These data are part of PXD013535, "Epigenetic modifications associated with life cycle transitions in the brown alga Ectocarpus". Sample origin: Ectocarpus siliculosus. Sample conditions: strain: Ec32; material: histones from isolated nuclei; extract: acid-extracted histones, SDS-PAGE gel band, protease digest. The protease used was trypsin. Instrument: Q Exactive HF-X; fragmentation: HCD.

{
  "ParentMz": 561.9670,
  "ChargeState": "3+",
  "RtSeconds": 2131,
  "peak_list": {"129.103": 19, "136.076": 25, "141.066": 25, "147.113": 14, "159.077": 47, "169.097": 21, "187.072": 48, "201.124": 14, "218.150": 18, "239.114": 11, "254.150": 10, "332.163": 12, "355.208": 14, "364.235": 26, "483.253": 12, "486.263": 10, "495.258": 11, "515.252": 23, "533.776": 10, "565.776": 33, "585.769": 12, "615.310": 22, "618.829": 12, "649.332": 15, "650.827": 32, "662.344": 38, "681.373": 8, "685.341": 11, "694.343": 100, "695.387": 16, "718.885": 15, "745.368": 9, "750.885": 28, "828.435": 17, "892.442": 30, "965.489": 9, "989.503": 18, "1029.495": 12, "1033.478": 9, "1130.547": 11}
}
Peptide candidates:
1. ILHPAYPGSVYHTTK (strong)
Mods: none
Formula: C79H118N20O21
Theoretical neutral mass: 1682.8780 Da
Error: +0.7 ppm
Precursor neutral mass: 1682.879 Da
Annotated peaks: 129.103 = y1-H2O, 136.076 = immonium Y, 147.113 = y1, 332.163 = internal-PAY, 364.235 = b3, 486.263 = y4, 495.258 = y9²⁺, 649.332 = y5, 695.387 = b6, 892.442 = y8, 989.503 = y9
Likely interfering peptide: GEISAVTHFM[Oxidation]TAAHAK, 3+, precursor 562.95. Ions: 187.072 = b2, 218.150 = y2, 355.208 = y3, 745.368 = y7, 1029.495 = y9, 1130.547 = y10